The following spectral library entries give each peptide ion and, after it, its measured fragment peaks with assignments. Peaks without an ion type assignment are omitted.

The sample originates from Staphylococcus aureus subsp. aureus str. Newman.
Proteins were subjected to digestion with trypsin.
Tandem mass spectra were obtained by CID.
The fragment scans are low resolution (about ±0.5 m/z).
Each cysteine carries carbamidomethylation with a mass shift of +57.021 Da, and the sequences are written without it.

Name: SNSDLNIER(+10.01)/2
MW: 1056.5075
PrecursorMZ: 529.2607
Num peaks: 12
202.1 38 b(2)+
314.2 45 y(2)+
386.2 17 b(4)-H2O+
404.3 53 b(4)+
427.3 53 y(3)+
517.2 64 b(5)+
520.3 999 precursor-H2O++
541.3 81 y(4)+
654.4 58 y(5)+
727.4 21 b(7)-NH3+
769.5 63 y(6)+
856.5 168 y(7)+
Match confidence: 99%

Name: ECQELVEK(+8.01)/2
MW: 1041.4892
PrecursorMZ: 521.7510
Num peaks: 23
155.1 60 y(1)+
266.1 297 y(2)-H2O+
272.0 369 b(2)-H2O+
284.2 704 y(2)+
290.0 62 b(2)+
377.2 120 y(6)++
383.3 974 y(3)+
384.3 52 y(3)+ isotope
400.1 486 b(3)-H2O+
457.4 195 y(7)++
496.3 829 y(4)+
512.5 689 precursor-H2O++
529.2 615 b(4)-H2O+
625.4 895 y(5)+
642.3 999 b(5)-H2O+
735.4 96 y(6)-H2O+
736.4 180 y(6)-NH3+
741.3 915 b(6)-H2O+
742.4 84 b(6)-H2O+ isotope
753.4 718 y(6)+
754.4 56 y(6)+ isotope
759.4 57 b(6)+
870.4 186 b(7)-H2O+
Match confidence: 99%

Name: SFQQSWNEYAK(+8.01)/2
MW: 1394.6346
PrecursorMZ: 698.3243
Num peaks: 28
226.1 33 y(2)+
235.2 62 b(2)+
363.2 80 b(3)+
389.3 131 y(3)+
491.3 150 b(4)+
518.3 154 y(4)+
560.4 58 b(5)-H2O+
572.4 999 y(9)-H2O++
578.3 177 b(5)+
581.3 841 y(9)++
632.4 342 y(5)+
654.9 76 y(10)++
689.4 210 precursor-H2O++
746.4 103 b(6)-H2O+
764.4 87 b(6)+
818.4 418 y(6)+
878.5 48 b(7)+
887.6 38 y(7)-H2O+
905.5 912 y(7)+
989.4 66 b(8)-H2O+
990.4 84 b(8)-NH3+
1007.6 89 b(8)+
1015.6 150 y(8)-H2O+
1033.6 670 y(8)+
1144.7 60 y(9)-NH3+
1161.6 142 y(9)+
1170.7 61 b(9)+
1241.7 108 b(10)+
Match confidence: 99%

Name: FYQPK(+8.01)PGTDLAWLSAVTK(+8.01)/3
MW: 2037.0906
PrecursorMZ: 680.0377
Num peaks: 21
283.2 55 a(2)+
311.2 84 b(2)+
406.8 116 y(7)++
426.3 87 y(4)+
439.2 102 b(3)+
513.4 271 y(5)+
521.7 48 b(9)++
578.3 88 b(10)++
613.7 230 b(11)++
626.5 297 y(6)+
627.4 43 y(6)+ isotope
707.0 127 b(12)++
763.4 239 b(13)++
800.4 999 y(15)++
806.9 135 b(14)++
812.6 528 y(7)+
842.5 76 b(15)++
864.4 301 y(16)++
883.5 186 y(8)+
892.0 80 b(16)++
1226.8 62 b(11)+
Match confidence: 99%

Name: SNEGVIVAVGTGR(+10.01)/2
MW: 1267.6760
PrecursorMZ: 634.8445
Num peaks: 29
331.1 34 b(3)+
343.2 77 y(3)+
382.2 89 y(4)-H2O+
400.2 348 y(4)+
459.3 69 a(5)+
469.2 87 b(5)-H2O+
470.2 92 b(5)-NH3+ or y(10)++
487.2 214 b(5)+
499.3 306 y(5)+
552.3 46 y(6)-H2O+
570.4 467 y(6)+
582.4 80 y(12)-H2O++ or b(6)-H2O+
583.3 103 b(6)-NH3+
600.3 179 b(6)+
625.6 603 precursor-H2O++
669.4 430 y(7)+
681.4 51 b(7)-H2O+
699.4 199 b(7)+
753.4 89 b(8)-NH3+
764.5 59 y(8)-H2O+
770.5 107 b(8)+
782.5 999 y(8)+
851.6 72 b(9)-H2O+
852.5 159 b(9)-NH3+
869.5 320 b(9)+
881.7 43 y(9)+
926.6 90 b(10)+
938.6 193 y(10)+
1027.6 45 b(11)+
Match confidence: 99%